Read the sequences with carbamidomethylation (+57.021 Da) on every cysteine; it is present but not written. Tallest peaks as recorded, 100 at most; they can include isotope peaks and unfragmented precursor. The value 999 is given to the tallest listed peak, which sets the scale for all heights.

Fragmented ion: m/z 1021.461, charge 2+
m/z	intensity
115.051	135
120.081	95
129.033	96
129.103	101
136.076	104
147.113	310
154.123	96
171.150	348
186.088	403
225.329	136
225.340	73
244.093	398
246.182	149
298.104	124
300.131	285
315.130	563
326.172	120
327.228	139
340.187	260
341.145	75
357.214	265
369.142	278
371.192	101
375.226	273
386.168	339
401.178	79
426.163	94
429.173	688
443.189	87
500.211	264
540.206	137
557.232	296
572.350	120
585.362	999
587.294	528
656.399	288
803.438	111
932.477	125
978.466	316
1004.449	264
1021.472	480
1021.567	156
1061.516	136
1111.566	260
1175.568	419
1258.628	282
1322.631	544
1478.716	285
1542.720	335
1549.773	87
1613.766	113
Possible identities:
- [Carbamyl]-AANEAGYFNEEM[Oxidation]APIEVK [85%]
- something unlisted [15%]
Formula: C88H132N22O32S
Share of listed intensity explained: 75%
Bonds covered: 16 of 17
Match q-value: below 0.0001
Protein: 3-ketoacyl-CoA thiolase, mitochondrial (Acaa2, Q8BWT1)
Measured neutral mass: 2040.907 Da
Assigned peaks: b_1 at 115.051, imm. F at 120.081, y_1-H2O at 129.103, imm. Y at 136.076, y_1 at 147.113, b_2 at 186.088, internal NE at 244.093, y_2 at 246.182, b_3 at 300.131, internal ANE at 315.130, internal PIE at 340.187, y_3-H2O at 357.214, y_3 at 375.226, internal ANEA at 386.168, a_4 at 401.178, b_4 at 429.173, b_5 at 500.211, b_6-NH3 at 540.206, b_6 at 557.232, y_5 at 585.362, y_6 at 656.399, y_7 at 803.438, y_8 at 932.477, p^2+ at 1021.472, y_9 at 1061.516, y_10-CH4SO at 1111.566, y_10 at 1175.568, y_11-CH4SO at 1258.628, y_11 at 1322.631, y_13-CH4SO at 1478.716, y_13 at 1542.720, y_14 at 1613.766

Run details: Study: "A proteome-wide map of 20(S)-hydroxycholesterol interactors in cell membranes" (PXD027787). Source organism: Mus musculus. Recorded for this sample: strain: NIH3T3; material: cell lysate; extract: biotinylated 20(S)-hydroxycholesterol probe pulldown. Proteolysis: trypsin. The spectra were recorded with HCD fragmentation.